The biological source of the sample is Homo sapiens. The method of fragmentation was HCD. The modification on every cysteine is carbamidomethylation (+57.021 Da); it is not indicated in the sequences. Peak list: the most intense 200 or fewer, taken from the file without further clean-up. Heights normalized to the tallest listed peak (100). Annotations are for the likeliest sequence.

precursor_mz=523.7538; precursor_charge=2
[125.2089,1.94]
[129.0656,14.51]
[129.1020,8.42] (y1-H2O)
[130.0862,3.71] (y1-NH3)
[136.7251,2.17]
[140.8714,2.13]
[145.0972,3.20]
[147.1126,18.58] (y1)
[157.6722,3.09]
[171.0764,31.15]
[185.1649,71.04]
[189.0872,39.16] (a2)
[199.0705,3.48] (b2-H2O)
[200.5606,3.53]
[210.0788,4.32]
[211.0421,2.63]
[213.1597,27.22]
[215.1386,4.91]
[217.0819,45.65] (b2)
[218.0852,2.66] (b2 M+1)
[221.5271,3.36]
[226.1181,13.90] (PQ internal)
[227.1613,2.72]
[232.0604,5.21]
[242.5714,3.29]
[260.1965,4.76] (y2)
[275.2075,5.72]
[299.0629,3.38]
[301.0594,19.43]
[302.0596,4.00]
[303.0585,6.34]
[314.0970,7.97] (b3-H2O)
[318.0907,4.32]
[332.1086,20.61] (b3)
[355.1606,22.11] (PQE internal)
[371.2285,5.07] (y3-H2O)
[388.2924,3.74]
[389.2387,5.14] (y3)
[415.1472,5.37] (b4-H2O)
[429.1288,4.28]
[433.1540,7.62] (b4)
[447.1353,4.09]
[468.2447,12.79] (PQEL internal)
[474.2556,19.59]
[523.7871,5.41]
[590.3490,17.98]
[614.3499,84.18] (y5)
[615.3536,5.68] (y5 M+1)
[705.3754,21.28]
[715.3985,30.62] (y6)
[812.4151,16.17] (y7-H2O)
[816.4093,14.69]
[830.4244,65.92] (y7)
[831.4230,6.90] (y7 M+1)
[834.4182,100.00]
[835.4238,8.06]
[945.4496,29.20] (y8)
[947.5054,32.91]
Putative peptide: TDDTPQELK (confidence 0.99)
PTMs: none
Chemical formula: C43H71N11O19
Mass error: +0.3 ppm